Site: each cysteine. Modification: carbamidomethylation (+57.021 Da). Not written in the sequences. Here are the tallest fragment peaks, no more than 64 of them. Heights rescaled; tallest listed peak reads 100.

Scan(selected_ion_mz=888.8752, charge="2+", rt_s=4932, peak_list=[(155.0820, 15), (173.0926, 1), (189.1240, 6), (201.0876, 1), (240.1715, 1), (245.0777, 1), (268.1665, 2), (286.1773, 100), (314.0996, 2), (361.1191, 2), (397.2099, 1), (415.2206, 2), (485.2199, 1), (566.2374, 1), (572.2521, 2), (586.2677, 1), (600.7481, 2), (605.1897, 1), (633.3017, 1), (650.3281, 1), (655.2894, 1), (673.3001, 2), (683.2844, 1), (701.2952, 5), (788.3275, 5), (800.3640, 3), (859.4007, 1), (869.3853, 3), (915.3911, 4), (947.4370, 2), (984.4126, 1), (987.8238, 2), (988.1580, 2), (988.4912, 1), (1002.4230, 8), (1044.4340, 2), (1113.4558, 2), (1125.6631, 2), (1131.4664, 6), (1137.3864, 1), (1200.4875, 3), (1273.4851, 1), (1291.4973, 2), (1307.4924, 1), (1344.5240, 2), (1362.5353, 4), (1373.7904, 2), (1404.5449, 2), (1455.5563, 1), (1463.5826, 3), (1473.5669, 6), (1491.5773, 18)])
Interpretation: SPGLGCTDVDECAEPGL
Conf.: very strong, 99%
Mods: only the fixed ones
Formula: C71H113N19O30S2
Precursor error: +0.9 ppm
Share of listed intensity explained: 83%
Cleavages seen: 9 of 16
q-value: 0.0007
Source protein: Uromodulin (UMOD, P07911)
Neutral mass: 1775.736 Da
Ions assigned:
- PG internal, 155.08
- AE-CO internal, 173.09
- y2, 189.12
- AE internal, 201.09
- DE internal, 245.08
- y3-H2O, 268.17
- y3, 286.18
- ECA internal, 361.12
- y4-H2O, 397.21
- y4, 415.22
- PGLGC internal, 485.22
- b6, 572.25
- PGLGCT internal, 586.27
- b7-H2O, 655.29
- b7, 673.30
- b8, 788.33
- b9-H2O, 869.39
- b10-H2O, 984.41
- b10, 1002.42
- b11-H2O, 1113.46
- b11, 1131.47
- b12-H2O, 1273.49
- b12, 1291.50
- b13-H2O, 1344.52
- b13, 1362.54
- y13-H2O, 1404.54
- a14, 1463.58
- b14-H2O, 1473.57
- b14, 1491.58

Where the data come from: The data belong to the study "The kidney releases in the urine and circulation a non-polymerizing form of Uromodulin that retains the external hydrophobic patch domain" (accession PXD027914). The sample derives from Homo sapiens. Conditions of this sample: method: Orbitrap Fusion Lumos, chymotrypsin digest, EThcD. Proteins were subjected to digestion with chymotrypsin. Fragmentation technique: HCD.